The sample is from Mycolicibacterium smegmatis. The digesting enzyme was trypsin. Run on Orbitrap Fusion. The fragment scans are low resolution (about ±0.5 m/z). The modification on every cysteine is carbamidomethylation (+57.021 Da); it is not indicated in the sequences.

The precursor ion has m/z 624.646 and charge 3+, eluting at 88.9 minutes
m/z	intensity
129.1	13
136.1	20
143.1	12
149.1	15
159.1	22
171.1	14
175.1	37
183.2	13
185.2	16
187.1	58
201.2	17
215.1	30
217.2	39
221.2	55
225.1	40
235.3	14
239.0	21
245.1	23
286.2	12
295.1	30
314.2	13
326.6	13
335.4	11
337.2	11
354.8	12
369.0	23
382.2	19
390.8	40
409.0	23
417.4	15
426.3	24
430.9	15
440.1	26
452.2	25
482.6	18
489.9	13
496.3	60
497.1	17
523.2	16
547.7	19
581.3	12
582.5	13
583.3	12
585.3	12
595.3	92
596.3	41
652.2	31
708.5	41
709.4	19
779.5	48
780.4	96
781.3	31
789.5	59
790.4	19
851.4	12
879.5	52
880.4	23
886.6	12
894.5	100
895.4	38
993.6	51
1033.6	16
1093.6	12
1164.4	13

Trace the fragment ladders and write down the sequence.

A precursor at m/z 624.646 with charge 3+ means a neutral mass of 1870.916 Da.

y-ion ladder, read starting at the C-terminus, from H2O plus a proton (19.018):
y1 175.1: +156.1 = R
y ion 496.3: +321.2 = an unassigned stretch
y ion 595.3: +99.0 = V
y ion 708.5: +113.2 = L/I
y ion 779.5: +71.0 = A
y ion 894.5: +115.0 = D
y ion 993.6: +99.1 = V
Last y ion to whole peptide (MH+): 878.3 = an unassigned stretch

Take a proton (1.007) as the start and read the b series from the N-terminus:
b2 143.1: +142.1 = possibly A + A
b4 337.2: +194.1 = a gap consistent with G + H, or P + P
b5 452.2: +115.0 = D
b6 523.2: +71.0 = A
b7 652.2: +129.0 = E
b8 780.4: +128.2 = K/Q
b9 879.5: +99.1 = V
b11 1093.6: +214.1 = a gap consistent with D + V, or L/I + T
b12 1164.4: +70.8 = A

Partial sequence: [gap 142.1][gap 194.1]DAE(K/Q)VVDALV[gap 321.2]R. Any L could be I.

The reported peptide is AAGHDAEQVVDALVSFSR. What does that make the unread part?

142.1 Da is AA, whose residues add up to 142.074.
194.1 Da is GH, whose residues add up to 194.080.
321.2 Da is SFS, whose residues add up to 321.132.
The whole peptide comes to 1870.917 Da, against 1870.916 measured.

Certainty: high
Peaks accounted for: 175.1 = y1, 496.3 = y4, 595.3 = y5, 708.5 = y6, 354.8 = y6^2, 779.5 = y7, 894.5 = y8, 993.6 = y9, 143.1 = b2, 337.2 = b4, 452.2 = b5, 523.2 = b6, 652.2 = b7, 326.6 = b7^2, 780.4 = b8, 879.5 = b9, 440.1 = b9^2, 489.9 = b10^2, 1093.6 = b11, 1164.4 = b12, 245.1 = y2-NH3, 596.3 = y5 M+1, 709.4 = y6 M+1, 781.3 = b8 M+1, 880.4 = b9 M+1, 895.4 = y8 M+1